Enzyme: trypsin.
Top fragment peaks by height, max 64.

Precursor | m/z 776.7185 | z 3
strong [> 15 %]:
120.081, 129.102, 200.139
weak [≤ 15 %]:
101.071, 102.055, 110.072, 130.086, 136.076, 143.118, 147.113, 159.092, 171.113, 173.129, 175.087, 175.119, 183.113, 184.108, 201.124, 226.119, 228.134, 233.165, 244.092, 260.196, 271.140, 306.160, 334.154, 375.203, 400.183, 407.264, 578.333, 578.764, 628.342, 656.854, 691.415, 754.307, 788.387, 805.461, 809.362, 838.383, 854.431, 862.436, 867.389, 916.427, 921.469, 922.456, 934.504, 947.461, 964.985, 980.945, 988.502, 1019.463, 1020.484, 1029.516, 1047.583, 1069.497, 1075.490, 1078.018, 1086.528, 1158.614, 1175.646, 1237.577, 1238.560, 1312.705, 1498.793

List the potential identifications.
(+57.02)-VNESTQNWHQLENIGNFIK (85%); or another sequence or form (15%)

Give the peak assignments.
a1 at 129.102 | immonium F at 120.081 | internal NI-CO at 200.139 | b2 at 271.140 | immonium H at 110.072 | y18²⁺ at 1086.528 | y16²⁺ at 964.985 | y5 at 578.333 | y17²⁺ at 1029.516 | y1 at 147.113 | y11 at 1312.705 | y10 at 1175.646 | b3 at 400.183 | y18-NH3²⁺ at 1078.018 | y9 at 1047.583 | internal NI at 228.134 | y15²⁺ at 921.469 | immonium Q at 101.071 | immonium W at 159.092 | y2 at 260.196 | y8 at 934.504 | y1-NH3 at 130.086 | y7 at 805.461 | internal NE at 244.092 | y11²⁺ at 656.854 | y14-NH3²⁺ at 862.436 | internal NFI at 375.203 | internal IG-CO at 143.118 | y3 at 407.264 | b14-NH3²⁺ at 867.389 | y6 at 691.415 | internal IG at 171.113 | immonium E at 102.055 | y10-NH3 at 1158.614 | y12 at 1498.793

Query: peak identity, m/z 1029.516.
At m/z 1029.516: y17²⁺, corresponding to the last 17 residues (ESTQNWHQLENIGNFIK), charge 2+.

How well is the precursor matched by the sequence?
Theoretical m/z = 776.7171, thus error = +1.8 ppm.